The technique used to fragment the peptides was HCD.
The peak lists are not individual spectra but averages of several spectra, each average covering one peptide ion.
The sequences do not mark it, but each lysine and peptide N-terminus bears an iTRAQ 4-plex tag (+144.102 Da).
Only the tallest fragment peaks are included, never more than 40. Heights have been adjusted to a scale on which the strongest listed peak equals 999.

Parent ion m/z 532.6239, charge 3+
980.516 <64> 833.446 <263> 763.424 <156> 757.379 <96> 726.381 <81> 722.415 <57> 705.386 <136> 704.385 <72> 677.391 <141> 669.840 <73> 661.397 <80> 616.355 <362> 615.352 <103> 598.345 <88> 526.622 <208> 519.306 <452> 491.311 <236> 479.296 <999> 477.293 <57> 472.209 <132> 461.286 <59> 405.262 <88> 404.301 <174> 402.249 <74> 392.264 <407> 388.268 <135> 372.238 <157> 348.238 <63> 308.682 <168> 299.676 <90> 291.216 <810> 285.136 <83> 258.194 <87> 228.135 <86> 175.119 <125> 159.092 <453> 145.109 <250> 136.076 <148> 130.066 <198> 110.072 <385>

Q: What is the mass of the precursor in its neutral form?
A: First m/z − 1.00728, then × 3: 1594.850 Da.

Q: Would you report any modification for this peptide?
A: None to report.

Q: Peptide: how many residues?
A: Number of residues: 10.

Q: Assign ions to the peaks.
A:
291.22	y1 +K
392.26	y2 +T
479.30	y3 +S
616.36	y4 +H
308.68	y4^2
763.42	y5 +F
669.84	y9^2
258.19	b1 +I
372.24	b2 +N
519.31	b3 +F
705.39	b4 +W
833.45	b5 +Q
980.52	b6 +F
461.29	y3-18
598.35	y4-18
299.68	y4-18^2
491.31	a3
677.39	a4
526.62	precursor-18^3
285.14	int(FH)
110.07	imm H
159.09	imm W
145.11	tag ion

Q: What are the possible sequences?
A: {"INFWQFHSTK": 0.99}

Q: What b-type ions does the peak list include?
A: b1, b2, b3, b4, b5 and b6.